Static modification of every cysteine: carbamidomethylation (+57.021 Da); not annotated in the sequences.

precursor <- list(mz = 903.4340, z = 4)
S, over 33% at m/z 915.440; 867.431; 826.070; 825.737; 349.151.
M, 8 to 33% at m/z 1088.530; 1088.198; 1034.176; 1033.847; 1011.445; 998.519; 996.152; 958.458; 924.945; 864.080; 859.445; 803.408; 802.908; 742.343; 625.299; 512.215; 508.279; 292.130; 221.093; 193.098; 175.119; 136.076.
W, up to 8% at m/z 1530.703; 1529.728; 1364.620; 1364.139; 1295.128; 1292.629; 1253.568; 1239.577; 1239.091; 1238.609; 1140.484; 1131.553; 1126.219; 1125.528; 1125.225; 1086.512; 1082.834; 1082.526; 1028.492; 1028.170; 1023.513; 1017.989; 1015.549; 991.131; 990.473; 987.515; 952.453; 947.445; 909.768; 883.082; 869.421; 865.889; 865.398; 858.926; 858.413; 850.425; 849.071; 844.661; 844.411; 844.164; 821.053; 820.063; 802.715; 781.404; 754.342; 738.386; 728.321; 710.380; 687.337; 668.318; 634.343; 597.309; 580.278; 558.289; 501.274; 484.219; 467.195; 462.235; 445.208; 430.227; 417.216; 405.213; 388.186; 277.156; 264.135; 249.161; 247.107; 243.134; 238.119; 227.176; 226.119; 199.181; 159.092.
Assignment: GYQYLLEPGDFRHWN[Deamidated]EWGAFQPQMQSLRR 0.50; or GYQYLLEPGDFRHWNEWGAFQ[Deamidated]PQMQSLRR 0.40
Too few site-determining ions to place the modification firmly.
Protein's organism: Homo sapiens
Observed mass: 3609.707 Da
Peak assignments, assuming the first: {"136.076": "immonium Y", "159.092": "immonium W", "175.119": "y1", "193.098": "a2", "199.181": "int. LL-CO", "221.093": "b2", "226.119": "int. QP", "227.176": "int. LL", "243.134": "int. LE", "249.161": "int. YL-CO", "264.135": "int. YQ-CO", "277.156": "int. YL", "292.130": "int. YQ", "349.151": "b3", "405.213": "int. QYL", "484.219": "a4", "508.279": "y8++", "512.215": "b4", "597.309": "a5", "625.299": "b5", "738.386": "b6", "802.908": "y13++", "803.408": "y13++ isotope", "825.737": "y19+++", "826.070": "y19+++ isotope", "858.926": "y14-NH3++", "864.080": "y20+++", "867.431": "b7", "883.082": "y21+++", "915.440": "y22+++", "924.945": "y15++", "947.445": "b8-NH3", "958.458": "y23+++", "996.152": "y24+++", "998.519": "y8-NH3", "1015.549": "y8", "1017.989": "y16++", "1033.847": "y25+++", "1034.176": "y25+++ isotope", "1086.512": "y17++", "1088.198": "y26+++", "1088.530": "y26+++ isotope", "1364.139": "y22-NH3++"}

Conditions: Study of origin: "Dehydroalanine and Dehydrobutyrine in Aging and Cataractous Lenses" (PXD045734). The sample was sourced from Homo sapiens. Sample conditions: material: lens fiber cells; extract: urea-insoluble fraction; lens region: outer nucleus. Proteins were cut into peptides with trypsin. Acquisition details: instrument Q Exactive, fragmentation HCD.